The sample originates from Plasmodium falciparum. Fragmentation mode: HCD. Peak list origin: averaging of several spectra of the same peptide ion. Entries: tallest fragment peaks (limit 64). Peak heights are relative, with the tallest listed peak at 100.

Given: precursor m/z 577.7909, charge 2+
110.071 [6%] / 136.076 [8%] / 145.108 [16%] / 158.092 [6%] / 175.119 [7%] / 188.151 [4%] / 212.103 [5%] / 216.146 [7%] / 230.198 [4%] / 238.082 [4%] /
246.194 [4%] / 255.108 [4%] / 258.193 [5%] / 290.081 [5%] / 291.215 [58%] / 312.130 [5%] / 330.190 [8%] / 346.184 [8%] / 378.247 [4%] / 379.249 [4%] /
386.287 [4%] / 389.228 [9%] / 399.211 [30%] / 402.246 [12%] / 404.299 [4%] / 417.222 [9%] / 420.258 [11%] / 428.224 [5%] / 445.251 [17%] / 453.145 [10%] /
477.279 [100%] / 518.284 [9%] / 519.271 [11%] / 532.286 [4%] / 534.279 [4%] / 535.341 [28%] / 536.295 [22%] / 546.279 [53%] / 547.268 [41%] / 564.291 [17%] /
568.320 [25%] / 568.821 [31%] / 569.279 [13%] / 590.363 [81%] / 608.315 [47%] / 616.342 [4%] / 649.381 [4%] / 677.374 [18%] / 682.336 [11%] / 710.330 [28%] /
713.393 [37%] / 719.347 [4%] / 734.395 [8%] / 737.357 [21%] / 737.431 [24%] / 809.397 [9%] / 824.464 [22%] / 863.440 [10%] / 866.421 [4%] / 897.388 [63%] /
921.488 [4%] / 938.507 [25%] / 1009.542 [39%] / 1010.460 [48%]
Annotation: 175.119 is y(1), 346.184 is y(3), 445.251 is y(4), 608.315 is y(5), 737.357 is y(6), 897.388 is y(7), 258.193 is b(1), 547.268 is b(3), 710.330 is b(4), 809.397 is b(5), 866.421 is b(6), 158.092 is y(1)-NH3, 428.224 is y(4)-NH3, 719.347 is y(6)-H2O, 230.198 is a(1), 519.271 is a(3), 682.336 is a(4), 569.279 is precursor-NH3++, 453.145 is internal C[Carbamidomethyl]EY, 136.076 is immonium Y, 145.108 is cleaved tag
Rank 1: [iTRAQ4plex]-LC[Carbamidomethyl]EYVGNR
Estimated confidence: near certain, 99%
Monoisotopic mass: 1153.5672 Da; Share of listed intensity explained: 29%